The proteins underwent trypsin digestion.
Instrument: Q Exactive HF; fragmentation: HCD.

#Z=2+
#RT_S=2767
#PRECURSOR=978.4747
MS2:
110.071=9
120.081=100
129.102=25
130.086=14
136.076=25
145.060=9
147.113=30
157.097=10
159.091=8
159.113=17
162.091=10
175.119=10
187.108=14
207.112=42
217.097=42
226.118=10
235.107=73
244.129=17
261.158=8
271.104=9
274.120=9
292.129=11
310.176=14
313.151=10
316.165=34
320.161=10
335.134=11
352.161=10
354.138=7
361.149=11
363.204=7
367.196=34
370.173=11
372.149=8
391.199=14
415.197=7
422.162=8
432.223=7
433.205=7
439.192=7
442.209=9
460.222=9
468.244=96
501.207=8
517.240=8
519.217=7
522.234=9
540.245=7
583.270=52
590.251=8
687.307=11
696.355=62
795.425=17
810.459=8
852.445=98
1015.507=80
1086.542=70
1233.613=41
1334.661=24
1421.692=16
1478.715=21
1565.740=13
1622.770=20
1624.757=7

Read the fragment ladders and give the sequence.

The 2+ precursor ion, m/z 978.4747, has neutral mass 1954.935 Da.

We read the y series from the C-terminus, starting from water plus a proton (19.018):
y1 147.113: +128.095 = K
y2 310.176: +163.063 = Y
y3 367.196: +57.020 = G
y4 468.244: +101.048 = T
y5 583.270: +115.026 = D
y6 696.355: +113.085 = L/I
y7 795.425: +99.070 = V
y8 852.445: +57.020 = G
y9 1015.507: +163.062 = Y
y10 1086.542: +71.035 = A
y11 1233.613: +147.071 = F
y12 1334.661: +101.048 = T
y13 1421.692: +87.031 = S
y14 1478.715: +57.023 = G
y15 1565.740: +87.025 = S
y16 1622.770: +57.030 = G
Gap between the last y ion and the whole peptide (MH+): 333.17 = a stretch that the mass alone does not identify

b series from the N-terminal end, starting value H+ (1.007):
b2 235.107: +234.100 = a gap that could be A + Y, or F + S, or H + P
b? 391.199: +156.092 = a gap that could be R, or G + V

Joining the ladders at b 235.107 and y 1622.770: 99.07 = V

Partial sequence: [234.100 Da]VGSGSTFAYGVLDTGYK. L is written for L/I.

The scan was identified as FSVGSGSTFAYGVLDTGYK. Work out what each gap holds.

FS weighs 234.100, for the gap of 234.100.
Calculated mass 1954.931 Da; observed 1954.935 Da.

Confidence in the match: 0.99
Marked peaks:
147.113  y_1
310.176  y_2
367.196  y_3
468.244  y_4
583.270  y_5
696.355  y_6
795.425  y_7
852.445  y_8
1015.507  y_9
1086.542  y_10
1233.613  y_11
1334.661  y_12
1421.692  y_13
1478.715  y_14
1565.740  y_15
1622.770  y_16
235.107  b_2
391.199  b_4
129.102  y_1-H2O
130.086  y_1-NH3
217.097  b_2-H2O
316.165  b_3-H2O
460.222  b_5-H2O
517.240  b_6-H2O
207.112  a_2
363.204  a_4
145.060  internal GS
157.097  internal VG
159.113  internal SV-CO
187.108  internal SV
226.118  internal SVG-H2O
244.129  internal SVG
292.129  internal AYG
320.161  internal TFA
120.081  F immonium
136.076  Y immonium